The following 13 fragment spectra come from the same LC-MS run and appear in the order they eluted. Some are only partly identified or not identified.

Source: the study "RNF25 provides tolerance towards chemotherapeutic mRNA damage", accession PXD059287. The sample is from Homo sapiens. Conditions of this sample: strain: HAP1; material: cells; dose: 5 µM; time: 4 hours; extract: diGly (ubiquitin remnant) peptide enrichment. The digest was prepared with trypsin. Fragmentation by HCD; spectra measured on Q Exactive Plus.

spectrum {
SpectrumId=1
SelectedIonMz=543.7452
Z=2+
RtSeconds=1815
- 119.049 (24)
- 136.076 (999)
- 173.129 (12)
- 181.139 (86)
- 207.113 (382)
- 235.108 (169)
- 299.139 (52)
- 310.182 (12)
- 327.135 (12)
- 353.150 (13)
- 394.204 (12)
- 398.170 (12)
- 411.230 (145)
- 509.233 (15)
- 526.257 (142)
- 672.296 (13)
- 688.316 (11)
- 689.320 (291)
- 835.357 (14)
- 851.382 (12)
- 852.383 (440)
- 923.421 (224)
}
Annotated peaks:
181.139 → y1
310.182 → y2
411.230 → y3
526.257 → y4
689.320 → y5
852.383 → y6
923.421 → y7
235.108 → b2
398.170 → b3
394.204 → y3-NH3
509.233 → y4-NH3
672.296 → y5-NH3
835.357 → y6-NH3
207.113 → a2
299.139 → internal YY-CO
327.135 → internal YY
136.076 → imm. Y
Peptide candidates:
  YAYYDTER(+6.02): high

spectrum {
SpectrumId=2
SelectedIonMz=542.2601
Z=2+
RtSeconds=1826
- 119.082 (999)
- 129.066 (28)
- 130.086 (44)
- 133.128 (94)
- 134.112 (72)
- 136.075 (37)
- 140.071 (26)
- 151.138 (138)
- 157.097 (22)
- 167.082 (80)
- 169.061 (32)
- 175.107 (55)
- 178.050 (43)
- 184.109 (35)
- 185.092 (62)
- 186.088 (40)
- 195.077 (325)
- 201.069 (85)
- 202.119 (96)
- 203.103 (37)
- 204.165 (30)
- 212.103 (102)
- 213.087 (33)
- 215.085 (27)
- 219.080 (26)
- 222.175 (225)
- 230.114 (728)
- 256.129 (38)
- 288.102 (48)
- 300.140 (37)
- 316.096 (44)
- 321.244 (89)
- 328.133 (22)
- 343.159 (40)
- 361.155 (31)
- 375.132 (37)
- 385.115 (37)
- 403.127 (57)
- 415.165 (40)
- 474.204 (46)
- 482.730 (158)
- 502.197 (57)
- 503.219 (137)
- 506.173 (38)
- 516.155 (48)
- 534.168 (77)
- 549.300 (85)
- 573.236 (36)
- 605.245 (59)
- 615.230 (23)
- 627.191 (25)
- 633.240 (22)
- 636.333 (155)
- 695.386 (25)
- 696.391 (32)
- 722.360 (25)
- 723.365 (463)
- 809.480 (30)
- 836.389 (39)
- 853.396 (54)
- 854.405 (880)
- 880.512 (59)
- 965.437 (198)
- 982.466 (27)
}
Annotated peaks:
151.138 → y1
222.175 → y2
321.244 → y3
549.300 → y4
636.333 → y5
723.365 → y6
854.405 → y7
982.466 → y8
230.114 → b2
361.155 → b3
133.128 → y1-H2O
134.112 → y1-NH3
204.165 → y2-H2O
836.389 → y7-H2O
965.437 → y8-NH3
482.730 → y8-H2O++
212.103 → b2-H2O
213.087 → b2-NH3
202.119 → a2
201.069 → internal MS-H2O
219.080 → internal MS
288.102 → internal SC[+125.0477]-CO
300.140 → internal C[+125.0477]V-CO
316.096 → internal SC[+125.0477]
328.133 → internal C[+125.0477]V
385.115 → internal SSC[+125.0477]-H2O
403.127 → internal SSC[+125.0477]
415.165 → internal SC[+125.0477]V
502.197 → internal SSC[+125.0477]V
534.168 → internal MSSC[+125.0477]
Peptide candidates:
  TQMSSC[+125.0477]VAK[+4.0251]: fairly high

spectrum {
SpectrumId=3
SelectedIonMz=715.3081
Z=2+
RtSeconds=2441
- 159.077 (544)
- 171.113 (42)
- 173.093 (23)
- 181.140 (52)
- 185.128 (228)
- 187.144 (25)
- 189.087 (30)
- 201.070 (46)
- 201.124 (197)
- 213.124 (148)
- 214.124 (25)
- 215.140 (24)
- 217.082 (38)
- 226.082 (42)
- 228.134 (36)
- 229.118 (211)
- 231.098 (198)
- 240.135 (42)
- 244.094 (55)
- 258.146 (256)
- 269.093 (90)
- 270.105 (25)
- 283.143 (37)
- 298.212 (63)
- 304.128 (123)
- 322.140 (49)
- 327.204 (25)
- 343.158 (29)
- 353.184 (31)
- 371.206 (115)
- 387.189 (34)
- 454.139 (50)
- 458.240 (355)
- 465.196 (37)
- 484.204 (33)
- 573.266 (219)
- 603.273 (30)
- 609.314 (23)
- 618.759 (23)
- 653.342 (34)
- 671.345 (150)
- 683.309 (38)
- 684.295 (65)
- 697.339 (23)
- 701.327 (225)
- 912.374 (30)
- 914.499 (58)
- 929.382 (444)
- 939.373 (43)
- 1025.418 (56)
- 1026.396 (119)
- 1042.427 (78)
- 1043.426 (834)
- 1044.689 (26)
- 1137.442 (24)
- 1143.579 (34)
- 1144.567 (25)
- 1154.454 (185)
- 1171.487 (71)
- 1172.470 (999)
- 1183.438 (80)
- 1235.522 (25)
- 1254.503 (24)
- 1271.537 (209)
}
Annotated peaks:
185.128 → y1
371.206 → y2
458.240 → y3
573.266 → y4
701.327 → y5
929.382 → y6
465.196 → y6++
1043.426 → y7
1172.470 → y8
1271.537 → y9
159.077 → b2
258.146 → b3
387.189 → b4
683.309 → y5-H2O
684.295 → y5-NH3
1025.418 → y7-H2O
1026.396 → y7-NH3
1154.454 → y8-H2O
1254.503 → y9-NH3
240.135 → b3-H2O
484.204 → b5-NH3
171.113 → internal AV
201.124 → internal VE-CO
226.082 → internal EN-H2O
229.118 → internal VE
244.094 → internal EN
Peptide candidates:
  SAVENC[+125.0477]QDSWR[+10.0083]: fairly high

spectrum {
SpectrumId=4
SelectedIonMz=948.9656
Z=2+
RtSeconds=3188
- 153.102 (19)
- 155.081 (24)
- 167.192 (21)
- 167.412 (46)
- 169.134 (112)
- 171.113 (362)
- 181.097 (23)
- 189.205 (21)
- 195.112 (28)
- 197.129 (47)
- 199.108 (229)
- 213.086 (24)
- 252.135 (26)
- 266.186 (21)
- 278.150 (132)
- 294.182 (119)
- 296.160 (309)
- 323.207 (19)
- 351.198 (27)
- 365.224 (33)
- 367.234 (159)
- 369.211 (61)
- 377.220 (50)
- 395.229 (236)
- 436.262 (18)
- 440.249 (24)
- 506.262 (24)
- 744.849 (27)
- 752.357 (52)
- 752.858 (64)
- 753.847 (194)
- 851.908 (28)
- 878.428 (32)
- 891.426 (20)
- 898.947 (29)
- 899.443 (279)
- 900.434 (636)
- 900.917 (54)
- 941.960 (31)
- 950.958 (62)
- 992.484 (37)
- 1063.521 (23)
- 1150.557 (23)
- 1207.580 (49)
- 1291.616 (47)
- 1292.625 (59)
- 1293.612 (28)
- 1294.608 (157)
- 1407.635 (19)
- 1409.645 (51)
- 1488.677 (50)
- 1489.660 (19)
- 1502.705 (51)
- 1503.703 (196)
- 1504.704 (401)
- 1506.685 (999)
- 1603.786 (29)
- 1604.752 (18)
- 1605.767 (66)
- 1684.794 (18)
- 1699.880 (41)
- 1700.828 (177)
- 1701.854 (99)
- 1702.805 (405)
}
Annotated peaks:
365.224 → y3
436.262 → y4
1502.705 → y15
199.108 → b2
296.160 → b3
395.229 → b4
181.097 → b2-H2O
278.150 → b3-H2O
377.220 → b4-H2O
891.426 → b10-H2O
171.113 → a2
367.234 → a4
294.182 → internal PPV
506.262 → internal PPVPD
Peptide candidates:
  TPPVPDSGSANGSFFAPSR(+6.02): low

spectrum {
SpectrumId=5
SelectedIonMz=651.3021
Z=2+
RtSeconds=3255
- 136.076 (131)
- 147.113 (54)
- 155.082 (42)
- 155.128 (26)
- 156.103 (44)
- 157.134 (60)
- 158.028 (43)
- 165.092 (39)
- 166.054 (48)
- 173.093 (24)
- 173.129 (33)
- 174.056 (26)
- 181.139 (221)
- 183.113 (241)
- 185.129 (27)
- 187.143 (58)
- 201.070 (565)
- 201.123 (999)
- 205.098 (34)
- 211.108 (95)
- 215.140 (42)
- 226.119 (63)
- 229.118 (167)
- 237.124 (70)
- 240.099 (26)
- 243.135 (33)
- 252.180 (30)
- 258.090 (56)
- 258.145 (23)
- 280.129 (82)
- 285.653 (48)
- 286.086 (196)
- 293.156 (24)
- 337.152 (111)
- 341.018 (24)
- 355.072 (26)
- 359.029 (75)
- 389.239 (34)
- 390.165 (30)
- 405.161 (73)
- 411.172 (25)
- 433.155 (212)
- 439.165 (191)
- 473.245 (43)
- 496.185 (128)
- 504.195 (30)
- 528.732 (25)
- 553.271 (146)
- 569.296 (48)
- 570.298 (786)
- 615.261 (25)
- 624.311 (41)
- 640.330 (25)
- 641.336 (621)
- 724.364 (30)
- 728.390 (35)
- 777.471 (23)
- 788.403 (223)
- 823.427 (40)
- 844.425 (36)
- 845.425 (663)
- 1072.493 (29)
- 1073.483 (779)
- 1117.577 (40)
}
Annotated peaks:
181.139 → y1
473.245 → y3
570.298 → y4
641.336 → y5
788.403 → y6
845.425 → y7
1073.483 → y8
229.118 → b2
293.156 → y2-NH3
553.271 → y4-NH3
624.311 → y5-NH3
528.732 → y8-NH3++
211.108 → b2-H2O
439.165 → b3-H2O
496.185 → b4-H2O
201.123 → a2
205.098 → internal GF
258.090 → internal C[+125.0477]G-CO
286.086 → internal C[+125.0477]G
390.165 → internal PYE
433.155 → internal C[+125.0477]GF
504.195 → internal C[+125.0477]GFA
136.076 → imm. Y
Peptide candidates:
  EVC[+125.0477]GFAPYER[+6.0201]: fairly high

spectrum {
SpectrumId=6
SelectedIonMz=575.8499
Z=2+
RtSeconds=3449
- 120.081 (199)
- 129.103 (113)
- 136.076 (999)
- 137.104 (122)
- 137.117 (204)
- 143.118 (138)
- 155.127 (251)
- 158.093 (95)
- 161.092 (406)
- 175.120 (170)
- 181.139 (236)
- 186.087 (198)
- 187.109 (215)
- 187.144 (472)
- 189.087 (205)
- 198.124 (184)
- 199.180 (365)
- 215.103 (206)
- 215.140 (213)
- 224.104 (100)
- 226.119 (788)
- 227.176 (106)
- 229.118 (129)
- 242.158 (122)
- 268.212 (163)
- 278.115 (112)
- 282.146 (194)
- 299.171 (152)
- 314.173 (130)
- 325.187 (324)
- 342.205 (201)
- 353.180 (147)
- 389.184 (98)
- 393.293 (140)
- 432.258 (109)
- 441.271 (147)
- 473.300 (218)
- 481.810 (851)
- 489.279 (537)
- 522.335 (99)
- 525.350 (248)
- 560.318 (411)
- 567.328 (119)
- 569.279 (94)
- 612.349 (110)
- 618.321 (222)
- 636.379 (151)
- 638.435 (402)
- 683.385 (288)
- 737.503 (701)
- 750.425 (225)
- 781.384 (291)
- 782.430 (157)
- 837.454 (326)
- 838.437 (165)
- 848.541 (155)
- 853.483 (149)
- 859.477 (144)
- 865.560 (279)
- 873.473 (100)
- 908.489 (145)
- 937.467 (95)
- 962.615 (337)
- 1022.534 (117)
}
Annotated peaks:
155.127 → y1
268.212 → y2
525.350 → y5
638.435 → y6
737.503 → y7
865.560 → y8
962.615 → y9
481.810 → y9++
189.087 → b2
137.117 → y1-H2O
848.541 → y8-NH3
473.300 → y9-NH3++
161.092 → a2
325.187 → internal PQV
Peptide candidates:
  TSPQVLGSILK(+8.01): high

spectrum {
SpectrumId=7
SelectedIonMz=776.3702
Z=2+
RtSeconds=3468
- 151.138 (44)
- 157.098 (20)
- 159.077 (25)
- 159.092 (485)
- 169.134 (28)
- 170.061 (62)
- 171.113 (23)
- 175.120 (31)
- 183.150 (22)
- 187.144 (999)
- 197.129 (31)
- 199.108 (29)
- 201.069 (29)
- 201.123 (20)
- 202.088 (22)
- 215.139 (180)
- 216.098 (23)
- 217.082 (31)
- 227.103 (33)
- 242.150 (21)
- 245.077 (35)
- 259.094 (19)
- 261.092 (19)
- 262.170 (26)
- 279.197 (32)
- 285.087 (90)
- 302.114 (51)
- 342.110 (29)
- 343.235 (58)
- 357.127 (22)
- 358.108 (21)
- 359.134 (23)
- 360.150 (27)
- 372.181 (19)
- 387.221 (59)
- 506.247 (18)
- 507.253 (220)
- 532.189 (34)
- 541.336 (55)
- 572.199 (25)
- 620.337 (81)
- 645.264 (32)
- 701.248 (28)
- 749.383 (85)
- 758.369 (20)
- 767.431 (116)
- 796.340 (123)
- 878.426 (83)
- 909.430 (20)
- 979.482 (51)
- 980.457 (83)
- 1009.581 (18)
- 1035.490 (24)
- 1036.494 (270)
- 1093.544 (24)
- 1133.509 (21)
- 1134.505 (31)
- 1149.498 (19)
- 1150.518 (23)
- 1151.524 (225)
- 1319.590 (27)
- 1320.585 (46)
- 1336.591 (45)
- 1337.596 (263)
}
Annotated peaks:
151.138 → y1
279.197 → y2
507.253 → y3
620.337 → y4
749.383 → y5
878.426 → y6
979.482 → y7
1036.494 → y8
1151.524 → y9
1337.596 → y10
215.139 → b2
262.170 → y2-NH3
1133.509 → y9-H2O
1134.505 → y9-NH3
1319.590 → y10-H2O
1320.585 → y10-NH3
197.129 → b2-H2O
187.144 → a2
159.077 → internal GT
259.094 → internal EE
302.114 → internal WD
359.134 → internal WDG
159.092 → imm. W
Peptide candidates:
  TIWDGTEEIC[+125.0477]QK[+4.0251]: fairly high

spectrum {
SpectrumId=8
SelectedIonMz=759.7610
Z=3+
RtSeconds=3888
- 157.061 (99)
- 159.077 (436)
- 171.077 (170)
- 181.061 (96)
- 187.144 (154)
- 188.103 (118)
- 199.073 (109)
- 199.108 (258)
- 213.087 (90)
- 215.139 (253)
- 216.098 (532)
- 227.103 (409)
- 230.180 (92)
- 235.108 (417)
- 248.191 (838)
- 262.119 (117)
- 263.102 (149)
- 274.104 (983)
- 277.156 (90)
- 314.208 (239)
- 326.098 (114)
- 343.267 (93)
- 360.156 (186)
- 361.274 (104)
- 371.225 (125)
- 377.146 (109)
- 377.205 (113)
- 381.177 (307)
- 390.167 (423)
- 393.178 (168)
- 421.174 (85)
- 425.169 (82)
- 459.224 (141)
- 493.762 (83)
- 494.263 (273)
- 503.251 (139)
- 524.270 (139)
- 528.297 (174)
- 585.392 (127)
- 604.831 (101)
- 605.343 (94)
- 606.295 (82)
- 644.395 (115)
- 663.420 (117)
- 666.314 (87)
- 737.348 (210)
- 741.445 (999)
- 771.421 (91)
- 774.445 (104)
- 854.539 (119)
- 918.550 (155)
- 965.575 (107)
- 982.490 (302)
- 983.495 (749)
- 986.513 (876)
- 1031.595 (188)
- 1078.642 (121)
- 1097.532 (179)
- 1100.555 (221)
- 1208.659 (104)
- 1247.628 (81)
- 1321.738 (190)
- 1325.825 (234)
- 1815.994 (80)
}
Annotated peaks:
248.191 → y2
361.274 → y3
644.395 → y6
741.445 → y7
371.225 → y7++
854.539 → y8
1325.825 → y12
663.420 → y12++
918.550 → y16++
1031.595 → y18++
216.098 → b2
230.180 → y2-H2O
343.267 → y3-H2O
965.575 → y9-H2O
199.073 → b2-NH3
425.169 → b4-NH3
188.103 → a2
381.177 → internal PPAD
390.167 → internal PEY
494.263 → internal PPADI
503.251 → internal PEYI
585.392 → internal PLK(+4.03)EI
666.314 → internal PEYIY
737.348 → internal PEYIYA
Peptide candidates:
  TNPEYIYAPLK(+4.03)EIPPADIPK(+4.03): fairly high

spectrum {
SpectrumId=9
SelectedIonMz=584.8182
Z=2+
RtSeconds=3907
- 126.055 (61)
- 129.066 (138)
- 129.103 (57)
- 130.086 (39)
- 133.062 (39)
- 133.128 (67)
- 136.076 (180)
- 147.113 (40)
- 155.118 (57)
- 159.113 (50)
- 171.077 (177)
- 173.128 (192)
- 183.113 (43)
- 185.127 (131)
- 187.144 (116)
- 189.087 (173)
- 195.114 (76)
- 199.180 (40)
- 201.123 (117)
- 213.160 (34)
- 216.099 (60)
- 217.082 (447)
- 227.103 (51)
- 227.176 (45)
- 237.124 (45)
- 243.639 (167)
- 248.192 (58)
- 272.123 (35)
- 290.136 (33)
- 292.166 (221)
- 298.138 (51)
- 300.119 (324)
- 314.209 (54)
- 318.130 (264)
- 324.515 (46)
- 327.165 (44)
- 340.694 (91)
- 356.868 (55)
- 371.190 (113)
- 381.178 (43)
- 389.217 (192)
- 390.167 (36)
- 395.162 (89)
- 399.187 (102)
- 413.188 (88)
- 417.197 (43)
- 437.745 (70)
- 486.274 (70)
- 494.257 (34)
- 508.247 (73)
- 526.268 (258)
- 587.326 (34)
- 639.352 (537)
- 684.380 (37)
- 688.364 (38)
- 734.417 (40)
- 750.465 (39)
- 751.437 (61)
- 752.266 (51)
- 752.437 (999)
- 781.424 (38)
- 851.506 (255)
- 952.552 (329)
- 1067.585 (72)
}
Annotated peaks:
185.127 → y1
413.188 → y2
526.268 → y3
639.352 → y4
752.437 → y5
851.506 → y6
952.552 → y7
1067.585 → y8
217.082 → b2
318.130 → b3
417.197 → b4
300.119 → b3-H2O
399.187 → b4-H2O
189.087 → a2
290.136 → a3
173.128 → internal TV-CO
183.113 → internal TV-H2O
199.180 → internal LI-CO
201.123 → internal TV
213.160 → internal VL
227.176 → internal LI
314.209 → internal TVL
Peptide candidates:
  TDTVLILC[+125.0477]R[+10.0083]: fairly high

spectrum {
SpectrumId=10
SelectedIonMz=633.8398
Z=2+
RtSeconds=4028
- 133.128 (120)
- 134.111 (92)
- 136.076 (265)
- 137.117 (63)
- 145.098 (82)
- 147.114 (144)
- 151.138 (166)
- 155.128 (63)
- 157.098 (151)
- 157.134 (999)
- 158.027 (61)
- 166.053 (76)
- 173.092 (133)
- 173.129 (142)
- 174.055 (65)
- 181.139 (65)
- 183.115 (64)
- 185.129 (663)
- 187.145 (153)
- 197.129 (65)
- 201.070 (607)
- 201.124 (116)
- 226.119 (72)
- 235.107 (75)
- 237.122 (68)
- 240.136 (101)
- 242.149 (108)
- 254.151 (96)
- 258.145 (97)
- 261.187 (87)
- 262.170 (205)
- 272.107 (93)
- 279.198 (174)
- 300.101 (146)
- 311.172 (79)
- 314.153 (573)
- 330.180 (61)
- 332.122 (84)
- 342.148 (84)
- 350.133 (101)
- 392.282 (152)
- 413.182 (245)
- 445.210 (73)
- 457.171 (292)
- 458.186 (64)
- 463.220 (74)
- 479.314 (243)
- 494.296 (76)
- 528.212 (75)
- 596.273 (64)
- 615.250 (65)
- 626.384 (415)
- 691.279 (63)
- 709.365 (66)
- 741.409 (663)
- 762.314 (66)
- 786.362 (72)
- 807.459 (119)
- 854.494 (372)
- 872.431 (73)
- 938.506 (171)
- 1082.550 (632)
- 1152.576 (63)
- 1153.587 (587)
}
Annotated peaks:
151.138 → y1
279.198 → y2
392.282 → y3
479.314 → y4
626.384 → y5
741.409 → y6
854.494 → y7
1082.550 → y8
1153.587 → y9
185.129 → b2
413.182 → b3
133.128 → y1-H2O
134.111 → y1-NH3
261.187 → y2-H2O
262.170 → y2-NH3
157.134 → a2
173.129 → internal SL-CO
183.115 → internal SL-H2O
201.124 → internal SL
235.107 → internal FS
242.149 → internal LQ
272.107 → internal AC[+125.0477]-CO
300.101 → internal AC[+125.0477]
314.153 → internal C[+125.0477]L-CO
332.122 → internal DFS-H2O
342.148 → internal C[+125.0477]L
350.133 → internal DFS
463.220 → internal LDFS
528.212 → internal AC[+125.0477]LD
Peptide candidates:
  IAC[+125.0477]LDFSLQK[+4.0251]: fairly high

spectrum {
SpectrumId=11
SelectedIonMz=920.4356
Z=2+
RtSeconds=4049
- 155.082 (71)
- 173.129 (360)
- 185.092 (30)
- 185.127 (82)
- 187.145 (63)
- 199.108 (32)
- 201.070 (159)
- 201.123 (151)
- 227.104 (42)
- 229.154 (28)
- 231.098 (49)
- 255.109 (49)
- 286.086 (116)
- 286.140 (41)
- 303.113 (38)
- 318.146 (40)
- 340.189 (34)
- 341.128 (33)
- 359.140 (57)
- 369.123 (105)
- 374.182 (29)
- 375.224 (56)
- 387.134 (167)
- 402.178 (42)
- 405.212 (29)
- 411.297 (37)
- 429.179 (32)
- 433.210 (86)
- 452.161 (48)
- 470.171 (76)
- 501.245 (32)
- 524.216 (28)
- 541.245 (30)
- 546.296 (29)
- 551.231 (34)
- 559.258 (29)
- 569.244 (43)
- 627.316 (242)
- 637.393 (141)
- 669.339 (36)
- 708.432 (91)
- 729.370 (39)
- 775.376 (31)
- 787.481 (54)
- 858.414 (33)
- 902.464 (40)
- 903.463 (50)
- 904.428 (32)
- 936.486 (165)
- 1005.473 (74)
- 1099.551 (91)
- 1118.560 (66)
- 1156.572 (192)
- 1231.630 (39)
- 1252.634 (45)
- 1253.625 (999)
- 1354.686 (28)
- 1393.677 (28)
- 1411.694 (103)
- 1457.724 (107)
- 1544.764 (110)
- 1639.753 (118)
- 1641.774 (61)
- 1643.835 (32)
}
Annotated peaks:
185.127 → y1
411.297 → y3
637.393 → y5
708.432 → y6
936.486 → y7
1099.551 → y8
1156.572 → y9
1253.625 → y10
627.316 → y10++
1411.694 → y12
1639.753 → y13
201.123 → b2
429.179 → b3
1393.677 → y12-H2O
569.244 → b5-H2O
173.129 → a2
155.082 → internal PG
199.108 → internal TP
227.104 → internal PE
286.086 → internal C[+125.0477]G
318.146 → internal PGY
340.189 → internal PEI
369.123 → internal C[+125.0477]GT-H2O
387.134 → internal C[+125.0477]GT
Peptide candidates:
  TVC[+125.0477]GTPGYC[+125.0477]APEILR[+10.0083]: fairly high

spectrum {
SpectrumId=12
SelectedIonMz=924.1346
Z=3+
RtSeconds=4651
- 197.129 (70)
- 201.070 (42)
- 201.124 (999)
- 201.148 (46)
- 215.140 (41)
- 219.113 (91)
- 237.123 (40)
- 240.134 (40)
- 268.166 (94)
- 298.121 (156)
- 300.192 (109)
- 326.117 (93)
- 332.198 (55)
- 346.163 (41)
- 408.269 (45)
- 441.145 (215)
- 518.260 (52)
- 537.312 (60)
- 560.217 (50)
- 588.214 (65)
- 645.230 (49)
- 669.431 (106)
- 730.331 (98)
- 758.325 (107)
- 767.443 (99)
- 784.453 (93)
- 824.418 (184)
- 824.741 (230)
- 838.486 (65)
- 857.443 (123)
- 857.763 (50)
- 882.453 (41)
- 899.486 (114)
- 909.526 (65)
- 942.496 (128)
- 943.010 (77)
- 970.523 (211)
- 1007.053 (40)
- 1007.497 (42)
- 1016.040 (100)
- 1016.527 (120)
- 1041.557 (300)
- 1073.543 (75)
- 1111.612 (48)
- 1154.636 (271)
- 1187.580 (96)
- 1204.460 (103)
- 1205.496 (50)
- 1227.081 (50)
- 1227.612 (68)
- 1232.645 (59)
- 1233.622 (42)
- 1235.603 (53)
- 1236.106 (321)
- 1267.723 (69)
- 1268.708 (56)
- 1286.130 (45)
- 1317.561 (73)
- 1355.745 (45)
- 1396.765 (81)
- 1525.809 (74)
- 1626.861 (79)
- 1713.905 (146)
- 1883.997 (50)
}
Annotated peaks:
408.269 → y3
537.312 → y4
669.431 → y5
784.453 → y6
899.486 → y7
970.523 → y8
1041.557 → y9
1154.636 → y10
1267.723 → y11
1396.765 → y12
1525.809 → y13
1626.861 → y14
1713.905 → y15
857.443 → y15++
1883.997 → y17
942.496 → y17++
1016.040 → y18++
1073.543 → y19++
1187.580 → y20++
1236.106 → y21++
201.124 → b2
300.192 → b3
767.443 → y6-NH3
882.453 → y7-NH3
1227.081 → y21-H2O++
1227.612 → y21-NH3++
197.129 → internal VP
298.121 → internal PC[+125.0477]-CO
326.117 → internal PC[+125.0477]
441.145 → internal PC[+125.0477]D
588.214 → internal PC[+125.0477]DF
645.230 → internal PC[+125.0477]DFG
Peptide candidates:
  TVVPC[+125.0477]DFGLSTEEILAADDK[+4.0251]ELNR[+6.0201]: fairly high

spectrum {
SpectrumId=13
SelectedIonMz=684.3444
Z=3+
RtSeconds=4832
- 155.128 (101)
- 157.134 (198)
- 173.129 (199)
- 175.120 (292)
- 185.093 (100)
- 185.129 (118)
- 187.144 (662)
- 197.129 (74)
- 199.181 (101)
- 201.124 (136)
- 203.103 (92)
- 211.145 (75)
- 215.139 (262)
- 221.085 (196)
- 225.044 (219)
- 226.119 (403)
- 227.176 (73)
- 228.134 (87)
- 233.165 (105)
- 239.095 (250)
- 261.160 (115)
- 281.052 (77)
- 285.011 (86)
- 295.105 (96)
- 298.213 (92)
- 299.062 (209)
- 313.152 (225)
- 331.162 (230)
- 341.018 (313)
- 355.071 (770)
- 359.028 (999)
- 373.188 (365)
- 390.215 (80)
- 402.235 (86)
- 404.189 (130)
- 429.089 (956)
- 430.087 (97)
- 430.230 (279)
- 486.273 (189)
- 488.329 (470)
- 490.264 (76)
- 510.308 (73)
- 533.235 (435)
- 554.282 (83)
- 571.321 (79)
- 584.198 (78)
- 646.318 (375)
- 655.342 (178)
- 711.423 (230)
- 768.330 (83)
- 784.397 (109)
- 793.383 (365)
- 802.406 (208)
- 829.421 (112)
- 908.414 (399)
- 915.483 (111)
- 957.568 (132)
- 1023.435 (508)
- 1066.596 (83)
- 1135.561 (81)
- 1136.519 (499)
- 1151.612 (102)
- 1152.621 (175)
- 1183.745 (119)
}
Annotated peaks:
175.120 → y1
404.189 → y3
533.235 → y4
646.318 → y5
793.383 → y6
908.414 → y7
1023.435 → y8
1136.519 → y9
203.103 → b2
331.162 → b3
430.230 → b4
655.342 → b6
802.406 → b7
915.483 → b8
185.093 → b2-H2O
313.152 → b3-H2O
784.397 → b7-H2O
402.235 → a4
373.188 → internal PQF
486.273 → internal PQFI
Peptide candidates:
  TTQVPQFILDDFIQ(+0.98)NDR: high